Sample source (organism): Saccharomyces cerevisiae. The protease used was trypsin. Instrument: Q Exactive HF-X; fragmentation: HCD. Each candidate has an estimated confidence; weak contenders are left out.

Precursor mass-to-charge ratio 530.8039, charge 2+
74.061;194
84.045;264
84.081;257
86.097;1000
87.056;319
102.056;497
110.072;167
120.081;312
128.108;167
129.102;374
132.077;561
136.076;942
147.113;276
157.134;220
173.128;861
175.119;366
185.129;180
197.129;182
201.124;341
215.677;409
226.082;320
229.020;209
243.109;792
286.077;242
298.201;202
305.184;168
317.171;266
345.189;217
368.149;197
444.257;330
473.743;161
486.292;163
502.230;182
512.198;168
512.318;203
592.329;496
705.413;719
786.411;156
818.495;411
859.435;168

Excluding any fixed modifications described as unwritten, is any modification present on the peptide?
No, none to report.

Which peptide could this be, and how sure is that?
NQIISSLGTK
Reliability: 99%

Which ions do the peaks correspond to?
147.11 → y1
305.18 → y3
592.33 → y6
705.41 → y7
818.50 → y8
243.11 → b2
129.10 → y1-H2O
226.08 → b2-NH3
87.06 → a1
74.06 → imm(T)
84.05 → imm(Q-NH3)
84.08 → imm(K-NH3)
86.10 → imm(L/I)

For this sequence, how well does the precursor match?
The error is +0.8 ppm, given a calculated m/z of 530.8035.

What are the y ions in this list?
y1, y3, y6, y7 and y8.

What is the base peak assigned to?
The signal at m/z 86.097 is annotated imm(L/I): the immonium ion of leucine or isoleucine.

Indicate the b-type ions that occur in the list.
b2.